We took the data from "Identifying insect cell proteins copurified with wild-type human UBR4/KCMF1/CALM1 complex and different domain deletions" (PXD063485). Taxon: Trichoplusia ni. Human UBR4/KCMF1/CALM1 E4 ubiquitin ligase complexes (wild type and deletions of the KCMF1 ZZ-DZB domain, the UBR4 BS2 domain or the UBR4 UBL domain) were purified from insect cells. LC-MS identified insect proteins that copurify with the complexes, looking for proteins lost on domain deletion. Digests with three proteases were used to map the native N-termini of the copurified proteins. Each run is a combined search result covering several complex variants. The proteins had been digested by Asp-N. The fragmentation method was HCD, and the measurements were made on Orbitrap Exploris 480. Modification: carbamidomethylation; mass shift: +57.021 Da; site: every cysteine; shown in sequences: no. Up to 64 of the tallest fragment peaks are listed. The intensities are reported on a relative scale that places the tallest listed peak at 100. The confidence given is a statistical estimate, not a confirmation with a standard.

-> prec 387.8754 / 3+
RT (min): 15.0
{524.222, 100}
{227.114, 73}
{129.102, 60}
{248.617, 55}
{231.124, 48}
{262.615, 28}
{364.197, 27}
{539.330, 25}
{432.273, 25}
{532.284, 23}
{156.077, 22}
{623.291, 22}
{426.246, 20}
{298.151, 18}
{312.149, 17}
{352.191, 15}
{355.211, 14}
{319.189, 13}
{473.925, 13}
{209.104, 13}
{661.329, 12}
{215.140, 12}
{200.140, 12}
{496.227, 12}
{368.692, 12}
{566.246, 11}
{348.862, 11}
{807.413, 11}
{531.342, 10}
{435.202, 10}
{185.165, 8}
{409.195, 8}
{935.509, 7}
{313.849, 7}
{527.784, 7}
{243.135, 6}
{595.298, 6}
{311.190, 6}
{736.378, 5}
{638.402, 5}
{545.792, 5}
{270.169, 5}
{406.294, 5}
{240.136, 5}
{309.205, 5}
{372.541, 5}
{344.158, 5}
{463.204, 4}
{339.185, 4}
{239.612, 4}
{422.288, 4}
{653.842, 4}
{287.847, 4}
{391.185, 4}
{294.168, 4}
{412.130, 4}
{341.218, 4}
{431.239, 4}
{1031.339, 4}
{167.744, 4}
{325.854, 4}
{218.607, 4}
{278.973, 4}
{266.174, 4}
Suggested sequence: DDRHVLAKHA (secure, 99%)
Chemical formula: C49H80N18O15
Error: -0.6 ppm
Intensity explained: 43%
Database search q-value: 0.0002
Protein match: Zinc finger RNA-binding protein isoform X1 (LOC113503285, A0A7E5WJM6)
Protein positions: 532-541
Interpreted peaks: y2 = 227.114 | y3 = 355.211 | y4 = 426.246 | y5 = 539.330 | y5++ = 270.169 | y6 = 638.402 | b4 = 524.222 | b4++ = 262.615 | b5 = 623.291 | b5++ = 312.149 | b6 = 736.378 | b6++ = 368.692 | b7 = 807.413 | b8 = 935.509 | y2-H2O = 209.104 | y6-NH3++ = 311.190 | b9-H2O++ = 527.784 | a4 = 496.227 | a5 = 595.298 | int. DRH = 409.195